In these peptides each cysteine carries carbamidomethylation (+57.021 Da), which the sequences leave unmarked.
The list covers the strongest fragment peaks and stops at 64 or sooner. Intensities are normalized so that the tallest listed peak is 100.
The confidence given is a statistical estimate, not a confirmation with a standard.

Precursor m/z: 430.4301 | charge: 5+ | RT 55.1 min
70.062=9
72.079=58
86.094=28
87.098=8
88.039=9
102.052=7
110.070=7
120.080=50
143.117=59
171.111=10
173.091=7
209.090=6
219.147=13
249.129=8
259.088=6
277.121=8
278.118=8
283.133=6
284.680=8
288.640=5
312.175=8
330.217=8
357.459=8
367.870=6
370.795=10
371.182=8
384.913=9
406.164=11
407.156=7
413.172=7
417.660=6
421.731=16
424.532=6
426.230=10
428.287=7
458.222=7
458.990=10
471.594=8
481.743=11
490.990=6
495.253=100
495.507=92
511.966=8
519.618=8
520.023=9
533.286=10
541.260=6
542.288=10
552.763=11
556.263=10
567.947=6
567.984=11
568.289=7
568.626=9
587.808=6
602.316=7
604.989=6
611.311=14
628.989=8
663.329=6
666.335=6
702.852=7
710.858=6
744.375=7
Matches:
1) AVFEELKETPHVVELDHR, probability 0.60
Peak assignments:
70.062=9 (immonium P)
72.079=58 (immonium V)
86.094=28 (immonium L/I)
87.098=8 (?)
88.039=9 (immonium D)
102.052=7 (?)
110.070=7 (immonium H)
120.080=50 (immonium F)
143.117=59 (a2)
171.111=10 (b2)
173.091=7 (?)
209.090=6 (?)
219.147=13 (?)
249.129=8 (?)
259.088=6 (?)
277.121=8 (?)
278.118=8 (?)
283.133=6 (?)
284.680=8 (?)
288.640=5 (?)
312.175=8 (y2)
330.217=8 (?)
357.459=8 (?)
367.870=6 (y9+++)
370.795=10 (?)
371.182=8 (?)
384.913=9 (?)
406.164=11 (internal FEE)
407.156=7 (?)
413.172=7 (?)
417.660=6 (?)
421.731=16 (?)
424.532=6 (?)
426.230=10 (?)
428.287=7 (?)
458.222=7 (?)
458.990=10 (?)
471.594=8 (?)
481.743=11 (?)
490.990=6 (?)
495.253=100 (?)
495.507=92 (?)
511.966=8 (?)
519.618=8 (?)
520.023=9 (?)
533.286=10 (?)
541.260=6 (?)
542.288=10 (y9-H2O++)
552.763=11 (?)
556.263=10 (?)
567.947=6 (?)
567.984=11 (?)
568.289=7 (?)
568.626=9 (?)
587.808=6 (?)
602.316=7 (?)
604.989=6 (?)
611.311=14 (?)
628.989=8 (?)
663.329=6 (?)
666.335=6 (y11++)
702.852=7 (?)
710.858=6 (?)
744.375=7 (?)

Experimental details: The origin of the sample is Morus alba. Recorded for this sample: material: suspension culture cells; extract: total protein, phenol extraction, tryptic digest; time: 24 h. Proteolysis was carried out with trypsin. Note that the data were acquired on 6550 iFunnel Q-TOF LC/MS with CID fragmentation.